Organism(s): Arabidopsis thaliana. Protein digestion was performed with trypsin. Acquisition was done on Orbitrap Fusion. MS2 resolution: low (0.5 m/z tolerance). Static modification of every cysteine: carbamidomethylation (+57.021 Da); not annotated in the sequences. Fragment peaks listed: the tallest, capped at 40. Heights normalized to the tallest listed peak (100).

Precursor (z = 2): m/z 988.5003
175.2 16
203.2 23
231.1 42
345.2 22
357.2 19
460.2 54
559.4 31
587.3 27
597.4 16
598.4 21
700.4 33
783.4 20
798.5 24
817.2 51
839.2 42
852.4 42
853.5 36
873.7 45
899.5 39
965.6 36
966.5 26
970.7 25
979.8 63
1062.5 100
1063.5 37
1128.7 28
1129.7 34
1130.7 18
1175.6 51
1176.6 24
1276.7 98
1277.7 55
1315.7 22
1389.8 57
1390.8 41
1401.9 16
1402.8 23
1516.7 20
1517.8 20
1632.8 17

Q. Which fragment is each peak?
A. 203.2 a2, 231.1 b2, 345.2 y3-H2O, 460.2 y4, 559.4 a5, 587.3 b5, 597.4 y5, 700.4 b6, 783.4 b7-H2O, 798.5 y7, 817.2 y14(2+), 873.7 y15(2+), 899.5 y8, 979.8 prec-H2O(2+), 1062.5 y9, 1063.5 y9 13C, 1175.6 y10, 1176.6 y10 13C, 1276.7 y11, 1277.7 y11 13C, 1389.8 y12, 1390.8 y12 13C, 1516.7 b13, 1517.8 b13 13C, 1632.8 y14

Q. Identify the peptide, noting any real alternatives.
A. VMLGWLTIYTSNHPESK, 99%

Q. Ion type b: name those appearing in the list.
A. b2, b5, b6 and b13.